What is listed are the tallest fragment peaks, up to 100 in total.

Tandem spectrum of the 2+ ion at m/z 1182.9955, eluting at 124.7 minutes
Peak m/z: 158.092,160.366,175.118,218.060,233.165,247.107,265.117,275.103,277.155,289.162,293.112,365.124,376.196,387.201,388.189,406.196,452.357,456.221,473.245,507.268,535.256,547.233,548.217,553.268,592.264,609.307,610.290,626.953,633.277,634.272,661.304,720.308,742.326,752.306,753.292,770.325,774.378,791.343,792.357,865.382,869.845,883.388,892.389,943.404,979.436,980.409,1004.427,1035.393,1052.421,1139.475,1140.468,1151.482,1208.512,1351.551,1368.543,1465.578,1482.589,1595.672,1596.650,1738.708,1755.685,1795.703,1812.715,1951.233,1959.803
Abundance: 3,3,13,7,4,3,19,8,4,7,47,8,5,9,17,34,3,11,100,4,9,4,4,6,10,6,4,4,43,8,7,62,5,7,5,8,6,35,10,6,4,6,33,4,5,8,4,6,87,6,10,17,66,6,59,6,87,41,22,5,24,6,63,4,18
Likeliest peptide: EYLFGC(+57.02)LNC(+57.02)GVC(+57.02)TASC(+57.02)PSNR
How sure: secure
Formula: C96H149N29O33S4; Bonds covered: 18 of 19; Source protein: 4Fe-4S ferredoxin-type domain-containing protein (aq_391, O66712); Position in protein: 43-62; Stretches of unproven order: E1-Y2
Assignments: y(1) = 175.118; y(2) = 289.162; y(3) = 376.196; y(4) = 473.245; y(5) = 633.277; y(6) = 720.308; y(7) = 791.343; y(8) = 892.389; y(9) = 1052.421; y(10) = 1151.482; y(11) = 1208.512; y(12) = 1368.543; y(13) = 1482.589; y(14) = 1595.672; y(15) = 1755.685; y(16) = 1812.715; y(17) = 1959.803; y(17)(2+) = 980.409; b(2) = 293.112; b(3) = 406.196; b(4) = 553.268; b(5) = 610.290; b(6) = 770.325; b(7) = 883.388; y(1)-17 = 158.092; y(4)-17 = 456.221; y(9)-17 = 1035.393; y(13)-17 = 1465.578; y(15)-17(2+) = 869.845; y(16)-17 = 1795.703; b(2)-18 = 275.103; b(3)-18 = 388.189; b(4)-18 = 535.256; b(6)-18 = 752.306; b(7)-18 = 865.382; b(8)-18 = 979.436; b(9)-18 = 1139.475; a(2) = 265.117; a(6) = 742.326; internal GC(+57.02) = 218.060; internal YL = 277.155

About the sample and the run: The material is from Aquifex aeolicus. Shotgun proteomic profiling of the chemolithoautotrophic hyperthermophile Aquifex aeolicus grown on hydrogen, thiosulfate and CO2, to check which carbon fixation enzymes (reverse TCA cycle, putative Wood-Ljungdahl-like pathway) are produced. These two runs are duplicate total-protein extracts prepared with the S-Trap method; there is no experimental contrast. Sample details: strain: VF5; material: cells; medium: SME mineral medium with thiosulfate under H2/CO2; time: late exponential phase; extract: total protein extract (5% SDS), S-Trap digestion. Cleaved with trypsin. Instrument: Q Exactive (fragmentation by HCD).